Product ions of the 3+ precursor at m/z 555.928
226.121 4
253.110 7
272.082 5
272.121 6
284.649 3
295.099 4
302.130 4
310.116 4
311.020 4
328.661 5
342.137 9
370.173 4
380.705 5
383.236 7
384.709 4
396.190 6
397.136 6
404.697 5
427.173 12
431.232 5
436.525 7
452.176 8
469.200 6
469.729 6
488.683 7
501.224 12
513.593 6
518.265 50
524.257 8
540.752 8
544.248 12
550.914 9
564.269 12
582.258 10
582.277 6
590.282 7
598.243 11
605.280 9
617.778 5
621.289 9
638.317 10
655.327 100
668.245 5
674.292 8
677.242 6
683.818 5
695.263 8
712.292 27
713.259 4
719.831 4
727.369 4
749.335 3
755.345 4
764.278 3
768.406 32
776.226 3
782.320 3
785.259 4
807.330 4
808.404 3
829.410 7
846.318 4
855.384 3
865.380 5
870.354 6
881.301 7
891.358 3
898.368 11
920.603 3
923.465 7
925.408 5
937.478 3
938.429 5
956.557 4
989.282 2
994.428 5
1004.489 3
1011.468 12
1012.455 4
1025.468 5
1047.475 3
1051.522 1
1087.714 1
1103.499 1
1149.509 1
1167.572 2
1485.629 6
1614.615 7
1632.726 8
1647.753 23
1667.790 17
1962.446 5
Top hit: (-17.03)-QDNKENWLHSQQR (prob. 99%)
Mods: cyclisation to pyroglutamate on the N-terminus | Formula: C70H104N24O24 | Share of listed intensity explained: 40% | Cleavages seen: 7 of 12 | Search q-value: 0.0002 | From protein: Smoothelin (Smtn, Q921U8) | Location: 59-71 | Stretches of unproven order: Q1-K4, Q11-R13
Fragment annotation:
384.71 y6^2
431.23 y3
452.18 b4-NH3
469.20 b4
518.27 y4
524.26 int(WLHS)
590.28 y9-H2O^2
598.24 b5
655.33 y5
695.26 b6-NH3
712.29 b6
768.41 y6
898.37 b7
937.48 y7-NH3
994.43 b8-NH3
1011.47 b8
1051.52 y8-NH3

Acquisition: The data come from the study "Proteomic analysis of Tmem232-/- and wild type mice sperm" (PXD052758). This one is from Mus musculus. Recorded for this sample: material: sperm from caudal epididymis; time: 8 weeks old; multiplexed genotypes: Tmem232 knockout and wild type. Protease: trypsin. Mass spectrometer: timsTOF Pro. Multiply charged fragments may be listed at their singly charged m/z, since the data were charge-deconvoluted.